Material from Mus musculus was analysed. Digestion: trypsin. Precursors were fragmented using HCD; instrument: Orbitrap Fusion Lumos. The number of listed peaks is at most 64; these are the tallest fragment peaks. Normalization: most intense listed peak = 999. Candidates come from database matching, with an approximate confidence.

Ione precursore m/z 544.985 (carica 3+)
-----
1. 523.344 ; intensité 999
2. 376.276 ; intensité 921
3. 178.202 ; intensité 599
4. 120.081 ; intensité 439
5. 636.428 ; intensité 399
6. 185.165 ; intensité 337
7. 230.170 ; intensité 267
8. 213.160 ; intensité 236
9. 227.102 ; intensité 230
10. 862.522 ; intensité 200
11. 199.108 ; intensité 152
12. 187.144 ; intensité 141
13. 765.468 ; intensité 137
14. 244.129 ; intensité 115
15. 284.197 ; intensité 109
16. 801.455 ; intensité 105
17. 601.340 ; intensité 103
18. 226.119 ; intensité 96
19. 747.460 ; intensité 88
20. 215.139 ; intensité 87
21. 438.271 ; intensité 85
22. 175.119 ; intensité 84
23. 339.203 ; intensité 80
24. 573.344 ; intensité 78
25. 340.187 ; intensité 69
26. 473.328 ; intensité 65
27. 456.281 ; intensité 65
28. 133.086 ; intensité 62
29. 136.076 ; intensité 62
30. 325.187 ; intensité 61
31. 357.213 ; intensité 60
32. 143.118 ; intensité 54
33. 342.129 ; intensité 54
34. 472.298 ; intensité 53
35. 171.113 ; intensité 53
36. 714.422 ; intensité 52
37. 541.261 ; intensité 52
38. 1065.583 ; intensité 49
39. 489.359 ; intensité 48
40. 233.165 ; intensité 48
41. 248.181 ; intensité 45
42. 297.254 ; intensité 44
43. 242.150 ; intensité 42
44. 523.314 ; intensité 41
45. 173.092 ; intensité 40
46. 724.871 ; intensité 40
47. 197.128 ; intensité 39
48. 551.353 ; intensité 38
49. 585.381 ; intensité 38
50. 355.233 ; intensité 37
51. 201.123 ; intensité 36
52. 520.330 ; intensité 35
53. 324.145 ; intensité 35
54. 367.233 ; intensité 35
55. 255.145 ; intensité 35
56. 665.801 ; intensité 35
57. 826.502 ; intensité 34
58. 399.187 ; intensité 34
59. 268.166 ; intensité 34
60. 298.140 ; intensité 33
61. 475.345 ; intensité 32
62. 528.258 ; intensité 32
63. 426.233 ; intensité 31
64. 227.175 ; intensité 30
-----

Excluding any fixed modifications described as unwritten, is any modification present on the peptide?
Yes, record a TMT 6/10/11-plex tag on K13.

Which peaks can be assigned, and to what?
120.081 (immonium F); 143.118 (int(VA-28)); 171.113 (int(VA)); 173.092 (int(AT)); 185.165 (a2); 187.144 (int(TL-28)); 197.128 (int(TL-18)); 199.108 (int(PE-28)); 201.123 (int(LS)); 213.160 (b2); 215.139 (int(TL)); 226.119 (int(AAT-18)); 227.102 (int(PE)); 230.170 (intact tag); 242.150 (int(VAA)); 244.129 (int(AAT)); 284.197 (b3); 340.187 (int(PEL)); 342.129 (int(DPE)); 355.233 (b4); 357.213 (int(AATL)); 376.276 (y1); 438.271 (b5-18); 456.281 (b5); 523.344 (y2); 551.353 (b6-18); 636.428 (y3); 747.460 (y4-18); 765.468 (y4); 862.522 (y5)

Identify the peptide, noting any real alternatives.
IVAATLSDPELFK[+229.1629], high, 99%

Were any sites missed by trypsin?
The peptide contains none.

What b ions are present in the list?
b2, b3, b4 and b5.